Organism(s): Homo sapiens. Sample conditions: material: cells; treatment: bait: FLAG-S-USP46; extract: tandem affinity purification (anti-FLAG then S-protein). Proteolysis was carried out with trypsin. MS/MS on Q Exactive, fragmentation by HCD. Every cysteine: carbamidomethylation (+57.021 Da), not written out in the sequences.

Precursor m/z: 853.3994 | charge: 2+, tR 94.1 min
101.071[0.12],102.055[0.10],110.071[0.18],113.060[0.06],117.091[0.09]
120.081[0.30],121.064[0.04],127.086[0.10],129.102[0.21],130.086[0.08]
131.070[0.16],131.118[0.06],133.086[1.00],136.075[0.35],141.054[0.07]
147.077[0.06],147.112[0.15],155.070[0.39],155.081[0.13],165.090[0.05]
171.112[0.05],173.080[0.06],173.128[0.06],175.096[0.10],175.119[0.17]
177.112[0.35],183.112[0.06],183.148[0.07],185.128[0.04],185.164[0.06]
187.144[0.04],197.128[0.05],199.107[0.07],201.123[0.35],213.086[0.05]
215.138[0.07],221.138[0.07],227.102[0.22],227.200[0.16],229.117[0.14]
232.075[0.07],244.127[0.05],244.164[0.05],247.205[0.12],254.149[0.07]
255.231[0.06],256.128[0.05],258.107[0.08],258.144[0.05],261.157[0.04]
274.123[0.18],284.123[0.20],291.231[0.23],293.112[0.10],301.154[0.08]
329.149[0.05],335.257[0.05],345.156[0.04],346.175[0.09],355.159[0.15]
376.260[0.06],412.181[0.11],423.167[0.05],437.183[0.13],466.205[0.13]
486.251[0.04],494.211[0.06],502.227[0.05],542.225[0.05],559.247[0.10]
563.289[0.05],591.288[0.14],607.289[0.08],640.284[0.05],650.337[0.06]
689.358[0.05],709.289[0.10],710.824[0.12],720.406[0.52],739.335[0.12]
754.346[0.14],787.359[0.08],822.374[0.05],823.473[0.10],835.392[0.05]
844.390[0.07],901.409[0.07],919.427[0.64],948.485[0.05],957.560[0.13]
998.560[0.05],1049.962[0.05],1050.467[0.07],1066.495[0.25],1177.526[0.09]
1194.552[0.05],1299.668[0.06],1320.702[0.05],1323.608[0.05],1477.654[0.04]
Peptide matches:
* DIGPEQFPINEHYF (confident, 99%)
Modifications: none
Formula: C80H108N18O24
Calculated mass: 1704.7784 Da
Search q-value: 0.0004
Protein match: Ubiquitin carboxyl-terminal hydrolase 46 (USP46, P62068)
Organism: Homo sapiens
Order not shown by the fragments: D1-I2, N10-E11, Y13-F14
Peaks accounted for:
101.071 → immonium Q
102.055 → immonium E
110.071 → immonium H
120.081 → immonium F
136.075 → immonium Y
201.123 → a2
229.117 → b2
258.144 → a3
284.123 → internal GPE
329.149 → y2
355.159 → internal PEQ
412.181 → internal GPEQ
466.205 → y3
502.227 → internal PEQF
591.288 → internal PINEH
640.284 → b6
709.289 → y5
710.824 → y11 2+
739.335 → y12 2+
754.346 → internal PINEHY
787.359 → b7
822.374 → y6
844.390 → parent-H2O 2+
901.409 → y7-H2O
919.427 → y7
1066.495 → y8
1177.526 → y9-NH3
1194.552 → y9
1323.608 → y10
1477.654 → y12